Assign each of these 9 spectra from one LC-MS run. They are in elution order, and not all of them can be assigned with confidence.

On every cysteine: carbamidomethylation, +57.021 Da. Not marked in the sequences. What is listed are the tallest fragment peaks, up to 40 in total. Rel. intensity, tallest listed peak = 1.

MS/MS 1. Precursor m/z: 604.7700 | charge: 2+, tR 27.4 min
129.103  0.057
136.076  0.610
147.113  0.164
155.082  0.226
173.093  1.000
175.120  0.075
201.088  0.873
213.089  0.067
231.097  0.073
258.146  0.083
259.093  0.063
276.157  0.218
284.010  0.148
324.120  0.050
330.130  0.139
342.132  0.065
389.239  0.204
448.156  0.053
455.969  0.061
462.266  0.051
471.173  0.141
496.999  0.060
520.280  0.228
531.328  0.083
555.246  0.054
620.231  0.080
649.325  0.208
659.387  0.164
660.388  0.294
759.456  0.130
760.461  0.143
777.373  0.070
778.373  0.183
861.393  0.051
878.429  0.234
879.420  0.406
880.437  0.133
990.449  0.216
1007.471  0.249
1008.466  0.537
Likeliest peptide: AEETEQ[Deamidated]MIEK
Est. probability: 0.90
Molecular formula: C49H81N11O22S; Bond coverage: 8 of 9; Protein match: Synaptic vesicle membrane protein VAT-1 homolog-like (VAT1L, Q9HCJ6); Measured neutral mass: 1207.525 Da
Annotated peaks: y1-18 (129.10), y1 (147.11), a2 (173.09), b2 (201.09), int. ET-18 (213.09), int. ET (231.10), y2-18 (258.15), int. EE (259.09), y2 (276.16), b3 (330.13), y3 (389.24), y4 (520.28), y5 (649.33), y6 (778.37), y7-18 (861.39), y7 (879.42), y8-18 (990.45), y8 (1008.47)

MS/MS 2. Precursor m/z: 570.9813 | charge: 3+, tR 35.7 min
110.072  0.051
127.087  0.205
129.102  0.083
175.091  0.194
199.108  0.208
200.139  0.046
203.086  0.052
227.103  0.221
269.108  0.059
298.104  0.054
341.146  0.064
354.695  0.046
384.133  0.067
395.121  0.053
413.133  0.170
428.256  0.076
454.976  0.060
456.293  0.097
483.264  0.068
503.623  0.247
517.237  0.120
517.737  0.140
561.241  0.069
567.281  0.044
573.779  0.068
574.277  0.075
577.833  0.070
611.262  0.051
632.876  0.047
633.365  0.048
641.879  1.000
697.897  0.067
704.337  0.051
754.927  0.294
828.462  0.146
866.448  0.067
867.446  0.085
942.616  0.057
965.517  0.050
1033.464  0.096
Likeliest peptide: AMPEPQDGELKIRVK
Est. probability: 0.60
Runners-up: something unlisted (prob. 0.40)
Measured neutral mass: 1709.922 Da
Annotated peaks: y1-18 (129.10), a2 (175.09), b2 (203.09), int. PQD (341.15), y13^3+ (503.62), y11-18^2+ (632.88), y11-17^2+ (633.37), y11^2+ (641.88), y12-17^2+ (697.90), y13^2+ (754.93), y8 (942.62)

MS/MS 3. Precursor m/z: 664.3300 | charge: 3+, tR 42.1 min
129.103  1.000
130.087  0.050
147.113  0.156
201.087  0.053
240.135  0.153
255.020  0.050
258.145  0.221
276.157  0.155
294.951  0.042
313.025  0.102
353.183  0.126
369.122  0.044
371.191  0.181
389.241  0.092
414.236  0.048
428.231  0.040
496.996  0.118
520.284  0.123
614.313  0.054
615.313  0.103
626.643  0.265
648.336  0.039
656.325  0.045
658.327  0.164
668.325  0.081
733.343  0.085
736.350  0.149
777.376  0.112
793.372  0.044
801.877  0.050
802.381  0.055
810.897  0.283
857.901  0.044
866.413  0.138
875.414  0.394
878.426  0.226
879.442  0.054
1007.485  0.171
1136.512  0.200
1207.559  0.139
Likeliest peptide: [Acetyl]-AKEGVEKAEETEQMIEK
Est. probability: 0.99
Molecular formula: C83H139N21O33S; Bond coverage: 14 of 16; Protein match: Synaptic vesicle membrane protein VAT-1 homolog-like (VAT1L, Q9HCJ6); Measured neutral mass: 1989.968 Da
Annotated peaks: y1-18 (129.10), y1-17 (130.09), y1 (147.11), int. AE (201.09), y2-18 (258.15), y2 (276.16), b3-18 (353.18), b3 (371.19), y3 (389.24), int. KEGV (414.24), b8^2+ (428.23), y4 (520.28), y16^3+ (626.64), y5 (648.34), b6 (656.33), p-18^3+ (658.33), y11^2+ (668.33), b13^2+ (736.35), y6 (777.38), b14-17^2+ (793.37), b14^2+ (801.88), y14-17^2+ (802.38), y14^2+ (810.90), y15-18^2+ (866.41), y15^2+ (875.41), y7 (878.43), y8 (1007.49), y9 (1136.51), y10 (1207.56)

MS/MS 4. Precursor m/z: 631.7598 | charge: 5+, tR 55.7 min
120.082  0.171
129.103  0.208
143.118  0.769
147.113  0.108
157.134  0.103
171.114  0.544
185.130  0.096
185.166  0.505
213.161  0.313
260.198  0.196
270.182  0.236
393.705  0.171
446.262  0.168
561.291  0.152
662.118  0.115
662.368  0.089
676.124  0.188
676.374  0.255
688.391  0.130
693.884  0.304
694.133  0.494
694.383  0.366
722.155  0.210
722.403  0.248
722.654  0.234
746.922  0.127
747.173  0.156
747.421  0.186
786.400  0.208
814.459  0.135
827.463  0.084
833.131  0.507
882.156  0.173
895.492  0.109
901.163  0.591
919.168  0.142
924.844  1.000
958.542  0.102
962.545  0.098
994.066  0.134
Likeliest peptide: AVVLAGFGGLNKLRLFRKAMPEPQDGELK
Est. probability: 0.90
Molecular formula: C143H236N40O38S; Bond coverage: 11 of 28; Protein match: Synaptic vesicle membrane protein VAT-1 homolog-like (VAT1L, Q9HCJ6); Measured neutral mass: 3153.763 Da
Annotated peaks: imm(F) (120.08), y1-18 (129.10), a2 (143.12), y1 (147.11), int. LA-28 (157.13), b2 (171.11), int. LA (185.13), int. VL-28 (185.17), int. VL (213.16), y2 (260.20), b3 (270.18), y7^2+ (393.71), y4 (446.26), y5 (561.29), y7 (786.40), y22^3+ (833.13), y23^3+ (882.16), y24^3+ (901.16), y25^3+ (924.84), y26^3+ (962.55)

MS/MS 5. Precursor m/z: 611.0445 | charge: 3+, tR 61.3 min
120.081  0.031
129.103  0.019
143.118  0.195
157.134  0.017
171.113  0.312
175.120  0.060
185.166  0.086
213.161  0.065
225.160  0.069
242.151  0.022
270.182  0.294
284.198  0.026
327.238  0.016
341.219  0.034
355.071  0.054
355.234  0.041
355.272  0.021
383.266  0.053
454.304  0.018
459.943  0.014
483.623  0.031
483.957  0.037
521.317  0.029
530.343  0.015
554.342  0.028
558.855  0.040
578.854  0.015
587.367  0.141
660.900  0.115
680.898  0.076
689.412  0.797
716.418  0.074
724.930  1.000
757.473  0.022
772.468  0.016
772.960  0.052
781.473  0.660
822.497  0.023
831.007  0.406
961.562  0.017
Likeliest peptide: AVVLAGFGGLNKLRLFR
Est. probability: 0.99
Molecular formula: C86H143N25O19; Bond coverage: 9 of 16; Protein match: Synaptic vesicle membrane protein VAT-1 homolog-like (VAT1L, Q9HCJ6); Measured neutral mass: 1830.112 Da
Annotated peaks: imm(F) (120.08), a2 (143.12), b2 (171.11), y1 (175.12), int. VL-28 (185.17), int. VL (213.16), int. LAG (242.15), b3 (270.18), int. VLA (284.20), int. VLAG (341.22), a4 (355.27), b4 (383.27), b5 (454.30), y14^3+ (521.32), y8^2+ (530.34), y15^3+ (554.34), y9^2+ (558.86), y10-17^2+ (578.85), y10^2+ (587.37), y11^2+ (660.90), y12-17^2+ (680.90), y12^2+ (689.41), y13-17^2+ (716.42), y13^2+ (724.93), y14-17^2+ (772.96), y14^2+ (781.47), y15-17^2+ (822.50), y15^2+ (831.01)

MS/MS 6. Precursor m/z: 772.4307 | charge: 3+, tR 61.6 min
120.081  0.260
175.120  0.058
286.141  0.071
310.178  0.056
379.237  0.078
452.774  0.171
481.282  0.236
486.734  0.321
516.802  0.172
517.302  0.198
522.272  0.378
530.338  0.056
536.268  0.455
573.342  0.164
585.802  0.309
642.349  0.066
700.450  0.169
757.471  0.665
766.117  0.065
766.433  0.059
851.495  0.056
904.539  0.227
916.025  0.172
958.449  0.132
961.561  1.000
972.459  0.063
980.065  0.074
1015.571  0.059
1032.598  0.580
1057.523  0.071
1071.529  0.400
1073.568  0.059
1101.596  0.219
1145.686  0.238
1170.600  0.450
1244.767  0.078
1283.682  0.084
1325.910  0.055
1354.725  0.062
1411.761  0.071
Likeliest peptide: LGDAQEMRAVVLAGFGGLNKLR
Est. probability: 0.99
Molecular formula: C101H171N31O29S; Bond coverage: 15 of 21; Protein match: Synaptic vesicle membrane protein VAT-1 homolog-like (VAT1L, Q9HCJ6); Measured neutral mass: 2314.270 Da
Annotated peaks: imm(F) (120.08), y1 (175.12), b3 (286.14), y7^2+ (379.24), y8^2+ (452.77), y9^2+ (481.28), b9^2+ (486.73), y10^2+ (516.80), y10^2+ iso1 (517.30), y4 (530.34), b10^2+ (536.27), y11^2+ (573.34), b11^2+ (585.80), b12^2+ (642.35), y6 (700.45), y7 (757.47), p-18^3+ (766.43), y16^2+ (851.50), y8 (904.54), y17^2+ (916.03), y9 (961.56), b9 (972.46), y18^2+ (980.07), y19^2+ (1015.57), y10 (1032.60), b10 (1071.53), y21^2+ (1101.60), y11 (1145.69), b11 (1170.60), y12 (1244.77), b12 (1283.68), b13 (1354.73)

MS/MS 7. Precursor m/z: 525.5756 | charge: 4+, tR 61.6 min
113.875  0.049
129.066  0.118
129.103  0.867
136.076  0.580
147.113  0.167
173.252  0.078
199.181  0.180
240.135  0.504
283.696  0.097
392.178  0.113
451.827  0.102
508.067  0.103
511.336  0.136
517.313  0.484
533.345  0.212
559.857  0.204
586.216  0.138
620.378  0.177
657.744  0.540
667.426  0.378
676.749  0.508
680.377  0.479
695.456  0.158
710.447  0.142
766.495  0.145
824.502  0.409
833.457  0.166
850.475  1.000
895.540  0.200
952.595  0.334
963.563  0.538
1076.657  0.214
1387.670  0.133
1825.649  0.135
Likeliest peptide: AGLIRGVVEKLIGLYNQKK
Est. probability: 0.99
Molecular formula: C96H167N27O25; Bond coverage: 12 of 18; Protein match: Synaptic vesicle membrane protein VAT-1 homolog-like (VAT1L, Q9HCJ6); Measured neutral mass: 2098.273 Da
Annotated peaks: b2 (129.07), y1-18 (129.10), imm(Y) (136.08), y1 (147.11), b5 (511.34), y4 (517.31), b11-18^2+ (559.86), y17^3+ (657.74), b7 (667.43), y18^3+ (676.75), y5 (680.38), b8 (766.50), y7-17 (833.46), y7 (850.48), b9 (895.54), y8 (963.56), y9 (1076.66)

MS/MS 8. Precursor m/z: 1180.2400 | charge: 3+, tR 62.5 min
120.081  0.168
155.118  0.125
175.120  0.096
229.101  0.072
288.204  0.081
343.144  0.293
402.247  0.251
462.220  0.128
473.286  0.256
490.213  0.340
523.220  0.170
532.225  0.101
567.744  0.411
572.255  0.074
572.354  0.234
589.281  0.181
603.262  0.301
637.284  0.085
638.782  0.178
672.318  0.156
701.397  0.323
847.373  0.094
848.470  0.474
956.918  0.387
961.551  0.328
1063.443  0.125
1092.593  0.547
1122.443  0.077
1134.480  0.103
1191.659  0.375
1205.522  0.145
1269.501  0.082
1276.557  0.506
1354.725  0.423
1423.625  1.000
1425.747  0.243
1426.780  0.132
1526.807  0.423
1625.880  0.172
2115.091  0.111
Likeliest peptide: [Acetyl]-IPDDMSFSEAAAFPMNFVTAYVMLFEVANLR
Est. probability: 0.99
Molecular formula: C162H240N36O47S3; Bond coverage: 14 of 30; Protein match: Synaptic vesicle membrane protein VAT-1 homolog-like (VAT1L, Q9HCJ6); Measured neutral mass: 3537.698 Da
Annotated peaks: imm(F) (120.08), y1 (175.12), int. PM (229.10), y2 (288.20), int. PMN (343.14), y3 (402.25), y4 (473.29), int. FPMN (490.21), y5 (572.35), int. PMNFV (589.28), y6 (701.40), y7 (848.47), y8 (961.55), y9 (1092.59), y10 (1191.66), y11 (1354.73), y13 (1526.81), y14 (1625.88), y18 (2115.09)

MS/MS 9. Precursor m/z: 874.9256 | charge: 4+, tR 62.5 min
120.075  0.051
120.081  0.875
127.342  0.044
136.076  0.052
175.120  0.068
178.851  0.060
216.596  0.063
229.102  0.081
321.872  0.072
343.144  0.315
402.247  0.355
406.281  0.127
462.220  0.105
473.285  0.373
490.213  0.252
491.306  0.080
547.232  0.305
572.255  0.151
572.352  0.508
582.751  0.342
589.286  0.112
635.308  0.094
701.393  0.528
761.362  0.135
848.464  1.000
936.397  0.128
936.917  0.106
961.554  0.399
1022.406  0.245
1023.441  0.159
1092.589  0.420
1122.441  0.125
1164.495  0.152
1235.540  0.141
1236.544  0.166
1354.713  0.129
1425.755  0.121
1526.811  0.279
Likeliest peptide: IPDDMSFSEAAAFPMNFVTAYVMLFEVANLR
Est. probability: 0.90
Molecular formula: C160H238N36O46S3; Bond coverage: 14 of 30; Protein match: Synaptic vesicle membrane protein VAT-1 homolog-like (VAT1L, Q9HCJ6); Measured neutral mass: 3495.673 Da
Annotated peaks: imm(F) (120.08), imm(Y) (136.08), y1 (175.12), int. PM (229.10), int. PMN (343.14), y3 (402.25), y4 (473.29), int. FPMN (490.21), y5 (572.35), y6 (701.39), y7 (848.46), y8 (961.55), b9 (1022.41), y9 (1092.59), b11 (1164.50), b12 (1235.54), b12 iso1 (1236.54), y11 (1354.71), y12 (1425.76), y13 (1526.81)

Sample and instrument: The material is from Homo sapiens. Proteins were digested with trypsin. The fragmentation method was HCD.